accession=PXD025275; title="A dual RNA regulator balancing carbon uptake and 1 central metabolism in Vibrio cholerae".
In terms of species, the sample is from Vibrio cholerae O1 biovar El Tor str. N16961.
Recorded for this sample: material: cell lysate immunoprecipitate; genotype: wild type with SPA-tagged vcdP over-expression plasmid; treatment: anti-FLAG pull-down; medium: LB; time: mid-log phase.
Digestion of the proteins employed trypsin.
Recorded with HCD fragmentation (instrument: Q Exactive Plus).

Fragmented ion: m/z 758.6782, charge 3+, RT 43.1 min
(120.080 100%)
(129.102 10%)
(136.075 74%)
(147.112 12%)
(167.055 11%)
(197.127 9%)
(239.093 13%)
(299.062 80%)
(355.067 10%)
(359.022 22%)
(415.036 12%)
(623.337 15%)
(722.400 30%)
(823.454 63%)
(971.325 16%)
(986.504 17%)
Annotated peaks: y1 +K 147.112, y5 623.337, y6 +V 722.400, y7 +T 823.454, y8 +Y 986.504, b8 971.325, y1-18 129.102, F immonium 120.080, Y immonium 136.075
Possible identities:
- DTAM[Oxidation]EYDEVAFYTVEYLAK 0.90
Modifications: oxidation on M4
Chemical formula: C103H148N20O36S
Precursor mass error: +1.8 ppm
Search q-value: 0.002
Protein match: Ribosome biogenesis GTPase A (VC_A0528, Q9KM60)
Protein positions: 194-212
Observed mass: 2273.013 Da
Stretches of unproven order: D1-E8, V9-F11, E15-A18